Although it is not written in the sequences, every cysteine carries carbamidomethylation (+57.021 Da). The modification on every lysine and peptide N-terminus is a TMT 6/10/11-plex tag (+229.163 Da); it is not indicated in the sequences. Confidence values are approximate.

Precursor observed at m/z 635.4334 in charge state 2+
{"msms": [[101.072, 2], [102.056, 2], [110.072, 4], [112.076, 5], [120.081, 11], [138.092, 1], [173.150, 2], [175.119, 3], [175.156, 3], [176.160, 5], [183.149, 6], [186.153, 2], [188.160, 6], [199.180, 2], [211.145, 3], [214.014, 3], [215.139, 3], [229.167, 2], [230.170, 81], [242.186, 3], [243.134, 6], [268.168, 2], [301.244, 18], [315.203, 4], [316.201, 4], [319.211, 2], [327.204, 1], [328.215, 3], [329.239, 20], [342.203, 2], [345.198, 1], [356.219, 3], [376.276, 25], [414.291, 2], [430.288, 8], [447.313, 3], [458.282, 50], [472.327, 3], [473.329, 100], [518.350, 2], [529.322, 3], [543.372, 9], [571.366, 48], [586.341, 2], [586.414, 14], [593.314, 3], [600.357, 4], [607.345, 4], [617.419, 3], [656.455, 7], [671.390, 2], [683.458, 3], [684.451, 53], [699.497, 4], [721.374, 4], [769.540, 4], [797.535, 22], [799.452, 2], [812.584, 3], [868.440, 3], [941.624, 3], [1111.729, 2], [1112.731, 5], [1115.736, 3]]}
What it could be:
1. VELLLPK: good
2. VEILIPK: speculative
Monoisotopic mass: 1268.8474 Da; Precursor mass error: +3.8 ppm; Matched intensity: 80%; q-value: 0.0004; Residues the ladder does not order: none
Matched peaks (top candidate): y2 473.329, cleaved tag 230.170, b4 684.451, b2 458.282, b3 571.366, y1 376.276, b5 797.535, b1 329.239, a1 301.244, y3 586.414, a3 543.372, a2 430.288, a4 656.455, EL internal 243.134, LP-CO internal 183.149, y4 699.497, a5 769.540, y5 812.584, y6 941.624, ELL internal 356.219, LP internal 211.145, EL-CO internal 215.139, immonium E 102.056

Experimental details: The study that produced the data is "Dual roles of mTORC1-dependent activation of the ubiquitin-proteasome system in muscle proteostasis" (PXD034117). Taxonomy: Mus musculus. The sample: material: skeletal muscle. Proteolysis was carried out with trypsin. Spectrometer: Q Exactive HF.